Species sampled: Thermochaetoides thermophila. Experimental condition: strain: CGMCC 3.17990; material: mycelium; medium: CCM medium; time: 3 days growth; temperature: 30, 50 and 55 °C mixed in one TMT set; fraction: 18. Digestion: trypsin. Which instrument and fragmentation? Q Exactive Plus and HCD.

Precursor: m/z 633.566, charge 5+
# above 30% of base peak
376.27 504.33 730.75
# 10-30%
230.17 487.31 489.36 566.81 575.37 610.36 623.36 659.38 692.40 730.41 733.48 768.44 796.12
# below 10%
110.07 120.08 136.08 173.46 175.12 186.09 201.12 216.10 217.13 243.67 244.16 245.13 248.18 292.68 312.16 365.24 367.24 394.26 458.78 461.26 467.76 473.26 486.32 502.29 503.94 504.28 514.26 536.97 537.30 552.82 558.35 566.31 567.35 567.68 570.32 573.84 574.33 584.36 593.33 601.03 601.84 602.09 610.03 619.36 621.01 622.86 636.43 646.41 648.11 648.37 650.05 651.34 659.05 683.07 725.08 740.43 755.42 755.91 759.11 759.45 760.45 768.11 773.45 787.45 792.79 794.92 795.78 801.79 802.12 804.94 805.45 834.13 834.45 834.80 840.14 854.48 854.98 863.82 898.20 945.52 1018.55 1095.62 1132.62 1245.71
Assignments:
120.08	imm. F
186.09	int NA
216.10	int TN
230.17	whole tag
244.16	y2-NH3++
376.27	y1+
394.26	b3++
458.78	b4++
486.32	y2-H2O+
487.31	y2-NH3+
502.29	b5++
504.33	y2+
558.35	y3-NH3+
566.81	b6++
567.35	b9+++
567.68	b9+++ iso1
575.37	y3+
584.36	int PK(tmt)E
610.36	b10+++
623.36	b7++
646.41	y4+
659.38	b11+++
692.40	b12+++
730.75	b13+++
760.45	y5+
768.44	b14+++
802.12	b15+++
840.14	b16+++
863.82	b17+++
945.52	int PK(tmt)EFVD
1095.62	b13++
1132.62	b6+
1245.71	b7+
Likeliest peptide: (tmt)-K(tmt)AEESELPK(tmt)EFVDITNAAQK(tmt) - near certain, 99%
Formula: C130[13C]16H239N29[15N]4O43
Calculated monoisotopic mass: 3162.7948 Da
Cleavages seen: 16 of 19
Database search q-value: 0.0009
Protein: ATP-dependent RNA helicase (CTHT_0033080, G0S5I5)
Organism: Chaetomium thermophilum
Precursor neutral mass: 3162.794 Da